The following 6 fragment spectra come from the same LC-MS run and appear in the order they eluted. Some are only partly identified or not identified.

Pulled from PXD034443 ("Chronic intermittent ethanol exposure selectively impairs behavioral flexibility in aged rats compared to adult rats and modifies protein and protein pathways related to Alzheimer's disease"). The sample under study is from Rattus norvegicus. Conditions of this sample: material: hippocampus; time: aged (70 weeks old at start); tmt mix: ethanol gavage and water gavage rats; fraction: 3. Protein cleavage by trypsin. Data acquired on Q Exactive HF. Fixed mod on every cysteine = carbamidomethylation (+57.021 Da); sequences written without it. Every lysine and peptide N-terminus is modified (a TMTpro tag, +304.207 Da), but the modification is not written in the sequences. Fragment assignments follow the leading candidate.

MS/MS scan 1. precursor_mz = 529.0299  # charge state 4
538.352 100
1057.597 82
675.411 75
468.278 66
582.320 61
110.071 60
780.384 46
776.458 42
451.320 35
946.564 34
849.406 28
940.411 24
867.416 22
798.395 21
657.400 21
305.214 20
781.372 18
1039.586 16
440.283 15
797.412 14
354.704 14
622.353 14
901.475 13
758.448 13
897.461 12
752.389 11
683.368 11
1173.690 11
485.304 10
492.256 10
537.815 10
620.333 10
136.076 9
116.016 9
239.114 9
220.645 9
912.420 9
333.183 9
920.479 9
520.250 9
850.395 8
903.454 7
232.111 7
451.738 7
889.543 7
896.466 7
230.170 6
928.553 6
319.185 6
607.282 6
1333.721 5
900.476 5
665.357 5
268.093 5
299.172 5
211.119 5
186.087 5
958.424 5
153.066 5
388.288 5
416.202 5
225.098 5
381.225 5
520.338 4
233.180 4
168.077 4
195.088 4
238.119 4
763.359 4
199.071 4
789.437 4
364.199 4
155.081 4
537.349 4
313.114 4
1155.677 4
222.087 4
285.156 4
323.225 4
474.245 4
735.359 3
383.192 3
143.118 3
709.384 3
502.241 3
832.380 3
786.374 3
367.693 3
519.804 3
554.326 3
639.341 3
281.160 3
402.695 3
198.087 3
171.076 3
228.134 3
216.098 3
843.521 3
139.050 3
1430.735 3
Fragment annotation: 451.320 -> y1+; 538.352 -> y2+; 675.411 -> y3+; 776.458 -> y4+; 889.543 -> y5+; 946.564 -> y6+; 537.815 -> y7++; 1173.690 -> y8+; 1333.721 -> y9+; 1430.735 -> y10+; 468.278 -> b1+; 582.320 -> b2+; 683.368 -> b3+; 780.384 -> b4+; 940.411 -> b5+; 520.338 -> y2-H2O+; 657.400 -> y3-H2O+; 758.448 -> y4-H2O+; 928.553 -> y6-H2O+; 1057.597 -> y7-NH3+; 1155.677 -> y8-H2O+; 665.357 -> b3-H2O+; 763.359 -> b4-NH3+; 440.283 -> a1+; 554.326 -> a2+; 752.389 -> a4+; 912.420 -> a5+; 171.076 -> int(TD[-18.0106]-CO); 186.087 -> int(QG); 198.087 -> int(NT-H2O); 199.071 -> int(TD[-18.0106]); 211.119 -> int(TH-CO); 216.098 -> int(NT); 225.098 -> int(HS); 228.134 -> int(VQ); 239.114 -> int(TH); 285.156 -> int(VQG); 299.172 -> int(QGL); 313.114 -> int(NTD[-18.0106]); 110.071 -> Imm-H; 136.076 -> Imm-Y; 305.214 -> cleaved tag
Shortlist: {"YNTD[-18.0106]CVQGLTHSK": "tentative", "YNT[-18.0106]DCVQGLTHSK": "doubtful"}
Positional isomers that this scan does not fully resolve.
Source protein: Sodium/potassium-transporting ATPase subunit alpha-3 (Atp1a3, P06687)
Location: 45-57
Taxon: Rattus norvegicus

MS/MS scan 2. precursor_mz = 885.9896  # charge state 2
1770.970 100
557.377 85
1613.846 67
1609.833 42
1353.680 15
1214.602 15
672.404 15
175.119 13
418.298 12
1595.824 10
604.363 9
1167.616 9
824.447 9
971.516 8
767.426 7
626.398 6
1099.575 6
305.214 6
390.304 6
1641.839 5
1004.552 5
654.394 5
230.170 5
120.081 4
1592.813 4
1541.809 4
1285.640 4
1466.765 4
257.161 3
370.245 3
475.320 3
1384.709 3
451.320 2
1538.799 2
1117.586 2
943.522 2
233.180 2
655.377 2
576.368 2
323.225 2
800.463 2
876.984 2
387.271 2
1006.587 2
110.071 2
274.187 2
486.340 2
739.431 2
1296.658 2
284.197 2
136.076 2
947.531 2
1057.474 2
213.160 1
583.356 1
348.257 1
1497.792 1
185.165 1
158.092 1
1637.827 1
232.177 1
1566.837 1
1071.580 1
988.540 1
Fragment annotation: 175.119 -> y1+; 274.187 -> y2+; 387.271 -> y3+; 486.340 -> y4+; 557.377 -> y5+; 672.404 -> y6+; 800.463 -> y7+; 947.531 -> y8+; 1004.552 -> y9+; 1167.616 -> y10+; 1296.658 -> y11+; 1353.680 -> y12+; 418.298 -> b1+; 475.320 -> b2+; 604.363 -> b3+; 767.426 -> b4+; 824.447 -> b5+; 971.516 -> b6+; 1099.575 -> b7+; 1214.602 -> b8+; 1285.640 -> b9+; 1384.709 -> b10+; 1497.792 -> b11+; 158.092 -> y1-NH3+; 257.161 -> y2-NH3+; 370.245 -> y3-NH3+; 655.377 -> y6-NH3+; 390.304 -> a1+; 576.368 -> a3+; 739.431 -> a4+; 943.522 -> a6+; 1071.580 -> a7+; 876.984 -> p-H2O++; 1770.970 -> p+; 185.165 -> int(VL-CO); 213.160 -> int(VL); 284.197 -> int(AVL); 120.081 -> Imm-F; 136.076 -> Imm-Y; 305.214 -> cleaved tag
Shortlist: {"LGEYGFQN[+0.9840]AVLVR": "confident"}
Monoisotopic mass: 1769.9637 Da
Matched intensity: 68%
Source protein: Albumin (Alb, P02770)
Location: 422-434
Taxon: Rattus norvegicus

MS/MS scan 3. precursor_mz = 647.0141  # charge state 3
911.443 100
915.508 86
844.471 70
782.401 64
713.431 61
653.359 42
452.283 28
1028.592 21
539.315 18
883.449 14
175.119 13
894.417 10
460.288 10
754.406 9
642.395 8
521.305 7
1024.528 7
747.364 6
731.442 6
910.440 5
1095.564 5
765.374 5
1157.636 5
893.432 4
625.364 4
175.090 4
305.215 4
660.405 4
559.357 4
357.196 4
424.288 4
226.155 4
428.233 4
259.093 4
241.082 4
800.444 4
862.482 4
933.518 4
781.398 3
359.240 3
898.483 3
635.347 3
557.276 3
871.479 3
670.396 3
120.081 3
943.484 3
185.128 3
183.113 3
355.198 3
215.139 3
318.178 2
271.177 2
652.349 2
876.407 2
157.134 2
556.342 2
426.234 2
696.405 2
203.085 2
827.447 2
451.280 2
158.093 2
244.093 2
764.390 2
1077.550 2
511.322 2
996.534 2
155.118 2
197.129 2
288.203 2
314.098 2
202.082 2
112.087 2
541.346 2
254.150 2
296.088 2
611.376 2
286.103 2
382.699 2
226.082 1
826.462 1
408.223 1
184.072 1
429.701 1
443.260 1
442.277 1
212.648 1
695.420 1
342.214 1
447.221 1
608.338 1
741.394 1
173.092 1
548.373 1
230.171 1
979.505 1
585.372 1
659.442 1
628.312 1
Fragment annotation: none made
Shortlist: unassigned

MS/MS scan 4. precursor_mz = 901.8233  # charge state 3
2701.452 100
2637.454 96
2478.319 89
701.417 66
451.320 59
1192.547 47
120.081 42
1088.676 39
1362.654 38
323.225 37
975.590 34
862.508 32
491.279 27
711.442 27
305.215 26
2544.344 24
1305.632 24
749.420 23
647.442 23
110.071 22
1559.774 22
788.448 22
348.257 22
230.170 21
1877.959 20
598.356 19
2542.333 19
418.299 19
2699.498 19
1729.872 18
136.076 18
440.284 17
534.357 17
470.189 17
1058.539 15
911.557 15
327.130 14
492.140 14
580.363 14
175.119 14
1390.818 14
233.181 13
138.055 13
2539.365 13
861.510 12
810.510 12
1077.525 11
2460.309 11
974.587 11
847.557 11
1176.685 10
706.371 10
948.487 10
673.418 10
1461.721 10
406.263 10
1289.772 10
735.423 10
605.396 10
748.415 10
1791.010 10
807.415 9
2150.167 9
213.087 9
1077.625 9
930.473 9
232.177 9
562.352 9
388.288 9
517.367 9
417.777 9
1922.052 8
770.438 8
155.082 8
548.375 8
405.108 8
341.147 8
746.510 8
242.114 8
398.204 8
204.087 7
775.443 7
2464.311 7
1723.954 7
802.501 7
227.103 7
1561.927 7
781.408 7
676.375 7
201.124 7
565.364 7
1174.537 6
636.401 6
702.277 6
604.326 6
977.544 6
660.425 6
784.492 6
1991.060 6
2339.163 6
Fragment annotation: 451.320 -> y1+; 598.356 -> y2+; 711.442 -> y3+; 810.510 -> y4+; 911.557 -> y5+; 491.279 -> b2+; 701.417 -> b4+; 788.448 -> b5+; 948.487 -> b6+; 1077.525 -> b7+; 1192.547 -> b8+; 1305.632 -> b9+; 1362.654 -> b10+; 1461.721 -> b11+; 534.357 -> y2-CH4SO+; 647.442 -> y3-CH4SO+; 746.510 -> y4-CH4SO+; 847.557 -> y5-CH4SO+; 770.438 -> b5-H2O+; 930.473 -> b6-H2O+; 1174.537 -> b8-H2O+; 673.418 -> a4+; 405.108 -> int(CED); 492.140 -> int(SCED); 702.277 -> int(PISCED); 305.215 -> cleaved tag
Shortlist: {"GEPISCEDLGVSGALTVLM[+15.9949]K at M+3": "confident"}
Monoisotopic mass: 2699.4371 Da
Matched intensity: 30%

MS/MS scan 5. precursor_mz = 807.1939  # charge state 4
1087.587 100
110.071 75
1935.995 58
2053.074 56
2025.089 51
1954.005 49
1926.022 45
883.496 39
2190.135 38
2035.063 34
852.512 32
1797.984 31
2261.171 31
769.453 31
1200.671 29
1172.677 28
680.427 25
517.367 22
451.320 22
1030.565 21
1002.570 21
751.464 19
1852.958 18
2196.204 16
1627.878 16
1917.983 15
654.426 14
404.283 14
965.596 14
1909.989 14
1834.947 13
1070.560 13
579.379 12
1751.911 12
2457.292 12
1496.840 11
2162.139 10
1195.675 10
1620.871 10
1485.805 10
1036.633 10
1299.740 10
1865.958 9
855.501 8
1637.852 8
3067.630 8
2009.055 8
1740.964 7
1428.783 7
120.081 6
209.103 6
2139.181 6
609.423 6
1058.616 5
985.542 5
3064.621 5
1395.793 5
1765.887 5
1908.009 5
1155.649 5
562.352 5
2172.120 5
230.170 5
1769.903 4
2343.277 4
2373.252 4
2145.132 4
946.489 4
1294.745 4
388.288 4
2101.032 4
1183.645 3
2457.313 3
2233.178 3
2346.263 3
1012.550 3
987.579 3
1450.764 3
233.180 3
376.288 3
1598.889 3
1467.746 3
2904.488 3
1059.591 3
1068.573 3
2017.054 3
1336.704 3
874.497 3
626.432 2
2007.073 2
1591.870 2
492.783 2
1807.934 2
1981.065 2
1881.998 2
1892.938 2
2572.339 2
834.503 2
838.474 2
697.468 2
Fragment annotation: none made
Shortlist: unidentified

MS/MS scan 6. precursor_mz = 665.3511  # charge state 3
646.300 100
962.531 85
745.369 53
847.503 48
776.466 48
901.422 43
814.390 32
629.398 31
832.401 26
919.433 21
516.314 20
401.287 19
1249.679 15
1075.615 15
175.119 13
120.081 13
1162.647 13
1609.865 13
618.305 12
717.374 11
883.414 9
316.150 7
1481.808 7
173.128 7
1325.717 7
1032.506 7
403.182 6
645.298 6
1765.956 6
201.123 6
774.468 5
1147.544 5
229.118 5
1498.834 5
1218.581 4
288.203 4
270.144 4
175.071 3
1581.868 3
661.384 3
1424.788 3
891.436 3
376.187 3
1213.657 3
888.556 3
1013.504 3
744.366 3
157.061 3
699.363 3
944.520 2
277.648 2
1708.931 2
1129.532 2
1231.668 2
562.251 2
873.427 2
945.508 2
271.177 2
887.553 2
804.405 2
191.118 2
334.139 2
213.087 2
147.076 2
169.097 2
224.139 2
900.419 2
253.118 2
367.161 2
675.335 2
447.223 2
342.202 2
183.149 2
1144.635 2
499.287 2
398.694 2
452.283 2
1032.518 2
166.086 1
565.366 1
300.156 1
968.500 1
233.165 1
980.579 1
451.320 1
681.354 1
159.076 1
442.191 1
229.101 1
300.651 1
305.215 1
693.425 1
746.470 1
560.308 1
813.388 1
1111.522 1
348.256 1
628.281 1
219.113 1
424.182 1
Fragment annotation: 175.119 -> y1+; 288.203 -> y2+; 401.287 -> y3+; 516.314 -> y4+; 629.398 -> y5+; 776.466 -> y6+; 847.503 -> y7+; 962.531 -> y8+; 1075.615 -> y9+; 1162.647 -> y10+; 1249.679 -> y11+; 646.300 -> b3+; 745.369 -> b4+; 832.401 -> b5+; 919.433 -> b6+; 1032.518 -> b7+; 1147.544 -> b8+; 1218.581 -> b9+; 271.177 -> y2-NH3+; 499.287 -> y4-NH3+; 944.520 -> y8-H2O+; 945.508 -> y8-NH3+; 1144.635 -> y10-H2O+; 1231.668 -> y11-H2O+; 814.390 -> b5-H2O+; 901.422 -> b6-H2O+; 1129.532 -> b8-H2O+; 618.305 -> a3+; 717.374 -> a4+; 804.405 -> a5+; 891.436 -> a6+; 147.076 -> int(SS-CO); 157.061 -> int(SS-H2O); 173.128 -> int(SL-CO); 175.071 -> int(SS); 191.118 -> int(AF-CO); 201.123 -> int(SL); 219.113 -> int(AF); 229.118 -> int(EV); 300.156 -> int(LDA); 316.150 -> int(EVS); 334.139 -> int(DAF); 342.202 -> int(LDL); 376.187 -> int(FLD); 403.182 -> int(EVSS); 447.223 -> int(LDAF); 120.081 -> Imm-F; 305.215 -> cleaved tag
Shortlist: {"N[-17.0265]DEVSSLDAFLDLIR": "leaning"}